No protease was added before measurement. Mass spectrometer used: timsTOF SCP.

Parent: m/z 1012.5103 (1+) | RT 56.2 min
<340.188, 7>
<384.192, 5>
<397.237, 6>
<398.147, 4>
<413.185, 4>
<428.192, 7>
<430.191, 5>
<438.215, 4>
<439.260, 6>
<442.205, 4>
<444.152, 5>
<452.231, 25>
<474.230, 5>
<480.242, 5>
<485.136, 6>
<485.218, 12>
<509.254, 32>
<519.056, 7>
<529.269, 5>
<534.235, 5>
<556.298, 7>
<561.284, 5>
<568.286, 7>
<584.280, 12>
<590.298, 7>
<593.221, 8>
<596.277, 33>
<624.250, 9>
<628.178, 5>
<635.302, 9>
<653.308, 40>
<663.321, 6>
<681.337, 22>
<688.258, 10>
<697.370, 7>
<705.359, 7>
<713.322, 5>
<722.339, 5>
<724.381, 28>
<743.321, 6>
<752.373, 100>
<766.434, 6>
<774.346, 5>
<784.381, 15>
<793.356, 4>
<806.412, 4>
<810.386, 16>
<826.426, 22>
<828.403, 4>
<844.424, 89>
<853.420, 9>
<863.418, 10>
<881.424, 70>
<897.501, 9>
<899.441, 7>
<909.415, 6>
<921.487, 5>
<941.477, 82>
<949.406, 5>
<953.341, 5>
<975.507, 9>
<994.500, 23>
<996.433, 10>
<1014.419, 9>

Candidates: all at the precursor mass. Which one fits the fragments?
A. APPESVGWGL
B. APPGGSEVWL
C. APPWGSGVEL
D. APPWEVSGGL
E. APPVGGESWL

Choice C, APPWGSGVEL.

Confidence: very high
Peak labels: 752.37: b8; 844.42: y8; 941.48: y9; 881.42: b9; 653.31: b7; 509.25: b5; 724.38: a8; 452.23: b4; 994.50: prec-H2O; 485.22: internal PWGSG; 584.28: internal PWGSGV; 863.42: b9-H2O; 853.42: a9; 635.30: b7-H2O; 428.19: internal PWGS; 561.28: y6; 438.22: internal PPWG